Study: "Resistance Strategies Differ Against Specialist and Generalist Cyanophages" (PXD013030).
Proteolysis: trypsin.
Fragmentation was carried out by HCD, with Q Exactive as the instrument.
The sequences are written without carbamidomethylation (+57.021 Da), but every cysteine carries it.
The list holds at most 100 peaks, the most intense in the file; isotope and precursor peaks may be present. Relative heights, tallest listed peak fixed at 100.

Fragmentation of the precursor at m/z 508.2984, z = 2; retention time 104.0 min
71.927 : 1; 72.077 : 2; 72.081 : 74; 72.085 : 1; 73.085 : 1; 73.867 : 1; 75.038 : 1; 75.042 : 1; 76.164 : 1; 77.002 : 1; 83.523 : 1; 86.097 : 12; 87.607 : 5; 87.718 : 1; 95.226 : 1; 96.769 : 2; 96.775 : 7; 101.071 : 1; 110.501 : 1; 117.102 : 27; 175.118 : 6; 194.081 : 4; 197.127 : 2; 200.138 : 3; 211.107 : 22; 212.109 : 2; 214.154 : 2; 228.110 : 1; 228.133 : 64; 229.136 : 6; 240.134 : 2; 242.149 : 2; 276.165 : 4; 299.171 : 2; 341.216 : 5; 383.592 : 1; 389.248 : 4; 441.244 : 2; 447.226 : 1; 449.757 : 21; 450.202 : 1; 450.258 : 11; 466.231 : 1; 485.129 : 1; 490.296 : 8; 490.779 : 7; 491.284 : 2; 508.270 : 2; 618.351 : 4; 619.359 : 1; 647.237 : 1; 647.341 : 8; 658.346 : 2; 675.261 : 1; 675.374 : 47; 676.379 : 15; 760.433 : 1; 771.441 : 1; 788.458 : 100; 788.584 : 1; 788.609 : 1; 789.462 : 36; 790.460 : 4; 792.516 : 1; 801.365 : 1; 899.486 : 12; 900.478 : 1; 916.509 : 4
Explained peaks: 175.118 y_1 +R, 276.165 y_2 +T, 389.248 y_3 +L, 490.296 y_4 +T, 618.351 y_5 +Q, 675.374 y_6 +G, 788.458 y_7 +L, 916.509 y_8 +Q, 228.133 b_2 +VQ, 341.216 b_3 +L, 658.346 y_6-NH3, 899.486 y_8-NH3, 449.757 y_8-H2O++, 211.107 b_2-NH3, 200.138 a_2, 214.154 internal-QL-CO, 242.149 internal-QL, 299.171 internal-QLG, 72.081 V immonium, 86.097 L/I immonium, 101.071 Q immonium, 73.085 V immonium 13C, 212.109 b_2-NH3 13C, 229.136 b_2 13C, 450.258 y_8-H2O++ 13C, 619.359 y_5 13C, 676.379 y_6 13C, 789.462 y_7 13C, 790.460 y_7 13C2
Sequence: VQLGQTLTR
Estimated probability: 99%
Modified residues: none
Elemental formula: C43H78N14O14
Theoretical neutral mass: 1014.5822 Da
Error: +0.1 ppm
Share of listed intensity explained: 83%
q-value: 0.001
Neutral mass: 1014.582 Da